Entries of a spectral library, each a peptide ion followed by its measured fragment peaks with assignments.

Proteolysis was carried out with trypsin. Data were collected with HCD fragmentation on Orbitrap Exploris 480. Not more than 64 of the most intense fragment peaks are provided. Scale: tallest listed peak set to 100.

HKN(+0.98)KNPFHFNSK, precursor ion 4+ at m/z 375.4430
110.071 <100> <imm(H)>
115.086 <3>
120.081 <37> <imm(F)>
129.102 <51> <y1-H2O>
130.086 <12> <y1-NH3>
136.075 <9>
138.066 <3>
147.113 <13> <y1>
155.092 <3>
155.105 <4>
165.102 <3>
167.019 <3>
178.053 <3>
191.081 <4>
191.098 <4> <b3++>
198.123 <3>
208.108 <5>
209.092 <5>
216.134 <4> <y2-H2O>
217.133 <13>
226.118 <5>
234.145 <13> <y2>
244.128 <4> <internal KN(+0.98)>
245.648 <3>
248.150 <4> <b2-H2O>
254.652 <3>
255.144 <6> <b4++>
257.139 <4> <internal FH-CO>
261.156 <3>
266.161 <9> <b2>
274.132 <5>
283.137 <3>
285.134 <8> <internal FH>
289.655 <4>
292.816 <6> <y7+++>
294.647 <6>
303.161 <8> <b5-H2O++>
303.652 <13> <b5-NH3++>
311.168 <7>
312.166 <11> <b5++>
316.661 <8> <y5++>
319.479 <4>
320.500 <3>
326.174 <4>
331.162 <4> <y3-NH3>
348.187 <17> <y3>
359.168 <5>
363.179 <3> <b3-H2O>
371.189 <4> <precursor-NH3++++>
371.439 <3> <precursor-NH3++++ iso1>
381.190 <5> <b3>
382.188 <6> <internal PFH>
390.195 <6> <y6++>
398.213 <3>
420.229 <3>
422.876 <3>
438.721 <13> <y7++>
456.219 <4>
488.759 <3>
495.255 <14> <y4>
502.755 <7> <b8++>
509.282 <3> <b4>
632.315 <14> <y5>
779.381 <7> <y6>
Match confidence: firm, 98%

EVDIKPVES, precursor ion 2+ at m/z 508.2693
110.071 <3>
120.081 <2>
129.066 <4>
129.096 <3>
129.102 <60>
130.050 <3>
136.075 <4>
138.091 <3>
147.112 <5>
156.102 <5>
169.061 <2>
169.133 <12> <internal PV-CO>
183.102 <2>
183.112 <61>
183.149 <2>
186.087 <3>
187.144 <2>
197.128 <19> <internal PV>
199.071 <6>
201.123 <100> <a2>
207.113 <3>
211.107 <22> <b2-H2O>
213.124 <2>
217.081 <37> <y2-H2O>
226.155 <3> <internal KP>
229.118 <12> <b2>
235.092 <6> <y2>
240.098 <3>
242.186 <3> <internal IK>
280.201 <2>
297.228 <9>
307.213 <2>
314.145 <2>
325.222 <13> <internal KPV>
326.134 <16> <b3-H2O>
326.170 <22> <internal PVE>
344.145 <4> <b3>
353.218 <4>
357.213 <2> <internal DIK>
409.243 <4>
411.223 <11>
413.202 <8> <y4-H2O>
426.270 <4>
431.213 <41> <y4>
436.255 <6>
439.217 <9> <b4-H2O>
454.265 <19> <internal DIKP>
525.339 <4>
541.298 <9> <y5-H2O>
545.319 <2>
553.335 <7>
559.307 <27> <y5>
567.308 <2> <b5-H2O>
654.382 <3> <y6-H2O>
659.362 <16>
664.366 <9> <b6-H2O>
672.391 <7> <y6>
682.375 <10> <b6>
735.438 <6>
763.434 <15> <b7-H2O>
769.407 <2> <y7-H2O>
787.418 <19> <y7>
841.507 <3>
869.501 <3>
Match confidence: firm, 99%

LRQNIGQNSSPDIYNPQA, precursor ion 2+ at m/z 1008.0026
115.087 <5>
136.075 <3> <imm(Y)>
188.986 <2>
195.076 <1>
198.123 <4> <internal PQ-CO>
200.102 <5> <y2-H2O>
201.087 <4> <y2-NH3>
212.103 <2> <internal NP>
213.086 <5> <internal PD>
218.113 <10> <y2>
226.118 <36> <internal PQ>
253.166 <2> <b2-NH3>
278.113 <1> <internal YN>
297.155 <3> <y3-H2O>
298.139 <14> <y3-NH3>
306.108 <2>
315.166 <100> <y3>
326.171 <4> <internal PDI>
340.162 <3> <internal NPQ>
395.155 <3>
411.198 <2> <y4-H2O>
412.182 <3> <y4-NH3>
429.208 <11> <y4>
489.233 <1> <internal PDIY>
512.294 <4> <b4>
586.250 <1>
597.381 <5> <a5>
603.280 <5> <internal PDIYN>
625.376 <6> <b5>
647.314 <2> <b12-NH3++>
655.826 <5> <b12++>
682.399 <2> <b6>
698.367 <2>
703.862 <1>
712.368 <3> <b13++>
793.901 <2> <b14++>
810.458 <5> <b7>
828.909 <1>
834.394 <1>
842.410 <2> <b15-NH3++>
851.419 <1>
899.444 <2> <b16++>
917.434 <5> <y8>
924.501 <5> <b8>
954.963 <5> <b17-NH3++>
983.541 <2> <a9>
1011.530 <5> <b9>
1070.569 <3> <a10>
1080.552 <3> <b10-H2O>
1098.563 <18> <b10>
1310.644 <25> <b12>
1406.699 <2> <b13-NH3>
1423.727 <15> <b13>
1558.787 <6> <a14>
1569.768 <1> <b14-NH3>
1570.757 <2>
1586.791 <18> <b14>
1604.823 <2>
1655.812 <3>
1656.823 <3>
1672.836 <10> <a15>
1683.807 <9> <b15-NH3>
1700.833 <52> <b15>
1702.135 <2>
Match confidence: firm, 99%

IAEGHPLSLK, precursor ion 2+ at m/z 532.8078
110.071 <17> <imm(H)>
129.102 <19> <y1-H2O>
130.086 <19> <y1-NH3>
147.112 <29> <y1>
157.133 <58> <a2>
167.093 <6> <internal GH-CO>
173.092 <4> <internal AE-CO>
178.133 <7>
185.128 <44> <b2>
195.087 <10> <internal GH>
201.087 <8> <internal AE>
211.143 <4> <internal PL>
235.119 <3> <internal HP>
258.108 <3> <internal AEG>
260.197 <7> <y2>
277.166 <3>
278.125 <2>
280.165 <3> <internal PLS-H2O>
298.176 <8> <internal PLS>
306.119 <5> <internal EGH-H2O>
314.171 <3> <b3>
324.130 <10> <internal EGH>
347.228 <16> <y3>
347.715 <7> <y6++>
367.172 <10>
376.226 <11> <y7++>
383.267 <3>
393.248 <5>
395.167 <13> <internal AEGH>
405.224 <3> <internal GHPL>
411.260 <5> <internal PLSL>
431.742 <13> <y8-H2O++>
440.747 <14> <y8++>
458.255 <2>
460.312 <5> <y4>
476.266 <50> <y9++>
480.256 <18> <a5>
492.256 <3>
508.251 <17> <b5>
539.355 <6> <y5-H2O>
557.365 <100> <y5>
577.309 <3>
587.330 <2>
603.287 <4>
605.297 <8>
621.297 <5>
674.323 <4>
676.415 <6> <y6-H2O>
690.394 <2> <a7>
692.335 <5>
694.424 <10> <y6>
716.372 <6>
718.388 <3> <b7>
734.379 <4>
751.445 <33> <y7>
777.425 <3> <a8>
787.408 <11> <b8-H2O>
805.418 <11> <b8>
862.477 <11> <y8-H2O>
880.487 <52> <y8>
900.490 <4> <b9-H2O>
918.499 <3> <b9>
933.516 <3> <y9-H2O>
951.524 <57> <y9>
Match confidence: firm, 99%